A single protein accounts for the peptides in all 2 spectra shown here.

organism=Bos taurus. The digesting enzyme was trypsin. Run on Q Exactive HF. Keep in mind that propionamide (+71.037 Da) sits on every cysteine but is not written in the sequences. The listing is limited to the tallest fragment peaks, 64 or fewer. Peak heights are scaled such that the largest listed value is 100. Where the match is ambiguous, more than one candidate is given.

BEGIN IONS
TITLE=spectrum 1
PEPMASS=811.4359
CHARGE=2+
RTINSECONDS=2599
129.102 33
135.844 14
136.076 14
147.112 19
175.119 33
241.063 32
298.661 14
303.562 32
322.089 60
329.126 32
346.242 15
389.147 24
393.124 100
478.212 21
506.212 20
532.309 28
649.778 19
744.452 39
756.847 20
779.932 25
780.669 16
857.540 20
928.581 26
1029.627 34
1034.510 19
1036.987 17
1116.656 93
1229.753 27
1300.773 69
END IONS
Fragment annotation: 129.102 -> y1-H2O, 147.112 -> y1, 322.089 -> b2, 329.126 -> b3-CH4SO, 346.242 -> y3, 393.124 -> b3, 478.212 -> a4, 506.212 -> b4, 532.309 -> y5, 744.452 -> y7, 857.540 -> y8, 928.581 -> y9, 1029.627 -> y10, 1116.656 -> y11, 1229.753 -> y12, 1300.773 -> y13
Possible sequences:
* CM(ox)ALSTAILVGEAKK - very strong, 99%

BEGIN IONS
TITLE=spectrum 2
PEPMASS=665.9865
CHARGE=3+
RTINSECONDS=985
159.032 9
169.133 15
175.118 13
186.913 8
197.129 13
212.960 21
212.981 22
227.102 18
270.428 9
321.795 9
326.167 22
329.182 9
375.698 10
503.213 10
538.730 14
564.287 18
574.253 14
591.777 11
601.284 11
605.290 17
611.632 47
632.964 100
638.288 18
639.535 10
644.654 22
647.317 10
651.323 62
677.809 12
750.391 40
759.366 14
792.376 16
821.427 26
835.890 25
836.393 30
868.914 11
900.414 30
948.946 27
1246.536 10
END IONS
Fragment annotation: 169.133 -> a2, 175.118 -> y1, 197.129 -> b2, 227.102 -> internal PE, 326.167 -> b3, 329.182 -> internal KAE, 375.698 -> y6 2+, 564.287 -> y4, 632.964 -> y17 3+, 644.654 -> parent-CH4SO 3+, 651.323 -> y5, 677.809 -> y12 2+, 750.391 -> y6, 792.376 -> y14 2+, 821.427 -> y7, 835.890 -> y15 2+, 836.393 -> y15 2+ 13C, 900.414 -> y16 2+, 948.946 -> y17 2+
Possible sequences:
* VPESTKAEM(ox)DAAVSSCKR - very strong, 99%

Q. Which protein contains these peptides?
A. Methylmalonate-semialdehyde/malonate-semialdehyde dehydrogenase [acylating], mitochondrial (ALDH6A1, Q07536).

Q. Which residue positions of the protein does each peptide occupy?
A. VPESTKAEMDAAVSSCKR (73-90), CMALSTAILVGEAKK (319-333).

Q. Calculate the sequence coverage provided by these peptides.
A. In residues: 33 of 537, or 6%.